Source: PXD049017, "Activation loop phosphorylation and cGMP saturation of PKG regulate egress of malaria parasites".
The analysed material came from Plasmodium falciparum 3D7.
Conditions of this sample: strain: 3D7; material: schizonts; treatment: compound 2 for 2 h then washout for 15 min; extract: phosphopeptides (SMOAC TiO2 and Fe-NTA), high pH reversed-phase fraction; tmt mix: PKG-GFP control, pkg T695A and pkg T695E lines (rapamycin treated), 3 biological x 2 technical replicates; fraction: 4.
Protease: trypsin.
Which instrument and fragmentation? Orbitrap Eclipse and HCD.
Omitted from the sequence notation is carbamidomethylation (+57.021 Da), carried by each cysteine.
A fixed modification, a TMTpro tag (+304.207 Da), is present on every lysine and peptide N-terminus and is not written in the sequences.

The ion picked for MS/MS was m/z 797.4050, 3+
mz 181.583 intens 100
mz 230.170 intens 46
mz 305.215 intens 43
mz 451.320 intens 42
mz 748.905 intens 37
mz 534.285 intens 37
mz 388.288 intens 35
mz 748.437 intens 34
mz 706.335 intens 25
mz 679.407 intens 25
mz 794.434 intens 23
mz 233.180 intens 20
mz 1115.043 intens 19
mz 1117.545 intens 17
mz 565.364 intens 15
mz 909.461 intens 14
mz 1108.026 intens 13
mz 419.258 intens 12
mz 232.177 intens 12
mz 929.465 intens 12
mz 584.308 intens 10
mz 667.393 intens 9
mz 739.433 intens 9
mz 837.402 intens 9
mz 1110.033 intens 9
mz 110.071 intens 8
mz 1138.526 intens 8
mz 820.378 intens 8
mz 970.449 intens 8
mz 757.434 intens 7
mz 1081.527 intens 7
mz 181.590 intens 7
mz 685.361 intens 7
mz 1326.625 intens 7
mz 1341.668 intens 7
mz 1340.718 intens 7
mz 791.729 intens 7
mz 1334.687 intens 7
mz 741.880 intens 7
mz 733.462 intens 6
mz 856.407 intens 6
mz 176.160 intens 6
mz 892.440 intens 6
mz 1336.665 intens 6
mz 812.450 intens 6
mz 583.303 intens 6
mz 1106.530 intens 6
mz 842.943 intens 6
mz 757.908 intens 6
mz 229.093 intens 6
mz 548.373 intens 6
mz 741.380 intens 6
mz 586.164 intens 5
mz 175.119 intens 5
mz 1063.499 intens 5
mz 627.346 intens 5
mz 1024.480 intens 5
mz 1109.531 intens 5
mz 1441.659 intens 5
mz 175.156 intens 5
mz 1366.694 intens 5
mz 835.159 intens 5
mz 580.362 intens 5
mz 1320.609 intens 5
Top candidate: NDGDNKNDDDNNK
Match confidence: near certain
Lower-ranked matches: none in contention
Elemental formula: C78[13C]21H159N23[15N]6O38
Calculated mass: 2389.1927 Da
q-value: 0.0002
Measured neutral mass: 2389.193 Da
Stretches of unproven order: G3-D4
Peak identities: {"451.320": "y(1)", "565.364": "y(2)", "679.407": "y(3)", "794.434": "y(4)", "909.461": "y(5)", "1024.480": "y(6)", "1138.526": "y(7)", "842.943": "y(9)^2", "419.258": "b(1)", "534.285": "b(2)", "706.335": "b(4)", "820.378": "b(5)", "741.380": "b(8)^2", "856.407": "b(10)^2", "970.449": "b(12)^2", "892.440": "y(5)-NH3", "791.729": "precursor-NH3^3", "305.215": "whole tag", "741.880": "b(8)^2+i"}